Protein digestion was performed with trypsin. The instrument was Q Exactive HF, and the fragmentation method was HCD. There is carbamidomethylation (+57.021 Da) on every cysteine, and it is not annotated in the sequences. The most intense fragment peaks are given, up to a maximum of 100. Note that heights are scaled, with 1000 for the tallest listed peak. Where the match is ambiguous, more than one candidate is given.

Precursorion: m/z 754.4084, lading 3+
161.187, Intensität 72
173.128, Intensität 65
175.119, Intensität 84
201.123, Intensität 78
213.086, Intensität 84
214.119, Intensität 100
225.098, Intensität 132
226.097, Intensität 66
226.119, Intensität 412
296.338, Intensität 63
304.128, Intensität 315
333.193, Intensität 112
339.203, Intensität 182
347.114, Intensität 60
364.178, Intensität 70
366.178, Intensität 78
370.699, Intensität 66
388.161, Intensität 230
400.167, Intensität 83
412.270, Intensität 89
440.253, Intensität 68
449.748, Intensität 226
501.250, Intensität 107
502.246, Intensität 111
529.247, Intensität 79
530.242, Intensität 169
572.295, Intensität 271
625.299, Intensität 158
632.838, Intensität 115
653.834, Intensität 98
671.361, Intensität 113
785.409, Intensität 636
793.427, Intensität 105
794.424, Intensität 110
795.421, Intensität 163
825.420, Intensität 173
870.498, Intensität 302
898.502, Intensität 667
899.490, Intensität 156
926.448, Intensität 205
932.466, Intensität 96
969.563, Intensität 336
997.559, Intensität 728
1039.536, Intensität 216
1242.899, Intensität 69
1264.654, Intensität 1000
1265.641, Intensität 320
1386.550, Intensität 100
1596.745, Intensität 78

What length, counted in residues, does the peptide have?
19 residues long.

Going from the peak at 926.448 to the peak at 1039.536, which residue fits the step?
Measured gap 113.088 versus residue mass 113.084: a match to leucine or isoleucine (L/I).

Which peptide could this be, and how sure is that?
#1 RLAACVNLVPQITSIYEWK, 0.99

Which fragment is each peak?
333.19 = y2, 625.30 = y4, 825.42 = y6, 926.45 = y7, 1039.54 = y8, 1264.65 = y10, 632.84 = y10++, 412.27 = b4, 572.30 = b5, 671.36 = b6, 785.41 = b7, 898.50 = b8, 449.75 = b8++, 997.56 = b9, 870.50 = a8, 969.56 = a9, 173.13 = internal SI-CO, 201.12 = internal SI, 214.12 = internal VN, 226.12 = internal PQ, 339.20 = internal PQI, 440.25 = internal PQIT

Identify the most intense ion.
It is y10 at m/z 1264.654: the last 10 residues (PQITSIYEWK), charge 1+.